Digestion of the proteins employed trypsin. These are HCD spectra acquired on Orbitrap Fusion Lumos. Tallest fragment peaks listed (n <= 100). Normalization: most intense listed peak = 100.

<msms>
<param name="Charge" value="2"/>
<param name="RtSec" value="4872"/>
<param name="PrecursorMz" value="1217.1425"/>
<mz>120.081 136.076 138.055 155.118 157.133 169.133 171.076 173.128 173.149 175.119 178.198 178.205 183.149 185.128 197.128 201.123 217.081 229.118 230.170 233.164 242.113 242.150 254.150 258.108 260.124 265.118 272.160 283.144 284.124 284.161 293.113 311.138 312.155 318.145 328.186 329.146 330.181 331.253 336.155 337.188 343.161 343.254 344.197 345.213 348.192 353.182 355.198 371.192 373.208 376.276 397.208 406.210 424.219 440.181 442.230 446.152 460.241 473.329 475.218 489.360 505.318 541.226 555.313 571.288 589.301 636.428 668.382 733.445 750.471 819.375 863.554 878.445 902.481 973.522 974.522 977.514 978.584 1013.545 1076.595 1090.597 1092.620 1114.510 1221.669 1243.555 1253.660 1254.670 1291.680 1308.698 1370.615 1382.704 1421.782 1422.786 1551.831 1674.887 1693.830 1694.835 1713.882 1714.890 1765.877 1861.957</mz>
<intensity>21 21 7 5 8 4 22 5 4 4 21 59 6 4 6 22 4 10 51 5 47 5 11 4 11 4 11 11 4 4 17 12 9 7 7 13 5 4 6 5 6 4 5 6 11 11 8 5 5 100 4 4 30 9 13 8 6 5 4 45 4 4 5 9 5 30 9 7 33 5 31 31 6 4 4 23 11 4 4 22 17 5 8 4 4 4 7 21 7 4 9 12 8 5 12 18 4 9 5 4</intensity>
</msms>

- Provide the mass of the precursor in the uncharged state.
  2432.270 Da, which is the difference m/z − 1.00728 multiplied by 2.

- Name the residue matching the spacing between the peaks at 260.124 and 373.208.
  The observed gap, 113.084, agrees with the residue mass of leucine or isoleucine (L/I), 113.084.

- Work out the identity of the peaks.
  376.276 is y1 +K[TMT6plex], 489.360 is y2 +I, 636.428 is y3 +F, 750.471 is y4 +N, 863.554 is y5 +L, 978.584 is y6 +D, 1092.620 is y7 +N, 1221.669 is y8 +E, 1308.698 is y9 +S, 1421.782 is y10 +L, 1713.882 is y12 +YE, 260.124 is b3 +STA, 373.208 is b4 +I, 460.241 is b5 +S, 733.445 is y4-NH3, 1291.680 is y9-NH3, 171.076 is b2-H2O, 242.113 is b3-H2O, 355.198 is b4-H2O, 442.230 is b5-H2O, 555.313 is b6-H2O, 345.213 is a4, 157.133 is AI-CO internal, 173.128 is IS-CO internal, 185.128 is AI internal, 201.123 is IS internal, 217.081 is SE internal, 229.118 is DL internal, 254.150 is AIS-H2O internal, 265.118 is YE-CO internal, 272.160 is AIS internal, 283.144 is FY-CO internal, 293.113 is YE internal, 311.138 is FY internal, 330.181 is SLF-H2O internal, 343.161 is NDL internal, 348.192 is SLF internal, 440.181 is FYE internal, 446.152 is SEND internal, 120.081 is imm. F, 136.076 is imm. Y, 230.170 is intact tag, 1422.786 is y10 iso1

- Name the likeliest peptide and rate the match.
  STAISLFYELSENDLNFIK[TMT6plex] (confidence 98%)

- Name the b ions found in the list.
  b3, b4 and b5.